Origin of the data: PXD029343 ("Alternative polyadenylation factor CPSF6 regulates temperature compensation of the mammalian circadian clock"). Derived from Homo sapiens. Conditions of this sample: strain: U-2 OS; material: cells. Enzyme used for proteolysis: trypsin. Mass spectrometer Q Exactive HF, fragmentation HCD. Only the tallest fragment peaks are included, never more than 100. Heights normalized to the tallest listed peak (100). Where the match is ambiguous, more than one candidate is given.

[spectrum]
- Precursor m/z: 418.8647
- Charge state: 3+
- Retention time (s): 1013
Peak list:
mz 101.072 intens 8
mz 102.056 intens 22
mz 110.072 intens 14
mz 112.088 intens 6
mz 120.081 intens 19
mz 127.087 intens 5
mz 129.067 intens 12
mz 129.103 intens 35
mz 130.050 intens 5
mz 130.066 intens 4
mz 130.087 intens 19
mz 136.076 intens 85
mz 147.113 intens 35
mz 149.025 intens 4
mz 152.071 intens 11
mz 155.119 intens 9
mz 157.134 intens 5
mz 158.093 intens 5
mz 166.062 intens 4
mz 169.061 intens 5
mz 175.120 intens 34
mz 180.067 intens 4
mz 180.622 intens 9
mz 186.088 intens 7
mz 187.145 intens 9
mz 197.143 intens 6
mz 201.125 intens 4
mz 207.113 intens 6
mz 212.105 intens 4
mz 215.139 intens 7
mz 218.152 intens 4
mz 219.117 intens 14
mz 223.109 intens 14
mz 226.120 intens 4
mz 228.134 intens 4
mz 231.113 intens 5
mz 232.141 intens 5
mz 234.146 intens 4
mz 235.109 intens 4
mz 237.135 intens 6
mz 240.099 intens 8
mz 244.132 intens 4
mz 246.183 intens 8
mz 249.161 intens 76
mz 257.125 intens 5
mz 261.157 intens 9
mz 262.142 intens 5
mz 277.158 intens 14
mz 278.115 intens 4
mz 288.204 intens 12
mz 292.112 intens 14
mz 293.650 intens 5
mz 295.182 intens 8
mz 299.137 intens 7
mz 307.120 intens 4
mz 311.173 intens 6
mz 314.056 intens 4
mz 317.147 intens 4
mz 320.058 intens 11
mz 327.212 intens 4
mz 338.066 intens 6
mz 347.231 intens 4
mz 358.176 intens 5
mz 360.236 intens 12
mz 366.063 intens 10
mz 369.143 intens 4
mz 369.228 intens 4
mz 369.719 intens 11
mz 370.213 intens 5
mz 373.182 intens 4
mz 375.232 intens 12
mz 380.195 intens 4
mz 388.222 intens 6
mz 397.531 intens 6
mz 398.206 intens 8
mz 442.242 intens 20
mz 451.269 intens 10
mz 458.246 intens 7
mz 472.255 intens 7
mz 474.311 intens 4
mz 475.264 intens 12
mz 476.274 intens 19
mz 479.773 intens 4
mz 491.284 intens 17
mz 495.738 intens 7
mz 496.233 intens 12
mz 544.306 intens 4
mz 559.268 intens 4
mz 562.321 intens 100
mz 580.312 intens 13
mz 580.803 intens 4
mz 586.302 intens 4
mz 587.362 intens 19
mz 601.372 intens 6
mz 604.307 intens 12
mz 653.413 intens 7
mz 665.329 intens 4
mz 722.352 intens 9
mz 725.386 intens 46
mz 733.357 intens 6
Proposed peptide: M[Oxidation]VQFEEN[Deamidated]GRK [40%]; else anything else [60%]
Labelled peaks: 101.072 -> imm(Q), 102.056 -> imm(E), 112.088 -> imm(R-NH3), 120.081 -> imm(F), 129.103 -> y1-H2O, 130.087 -> y1-NH3, 147.113 -> y1, 180.622 -> y3 2+, 219.117 -> a2, 293.650 -> y5-H2O 2+, 311.173 -> b3-CH4SO, 358.176 -> y6-H2O 2+, 360.236 -> y3, 397.531 -> parent-CH4SO 3+, 475.264 -> y4, 495.738 -> y8-H2O 2+, 496.233 -> y8-NH3 2+, 604.307 -> y5, 733.357 -> y6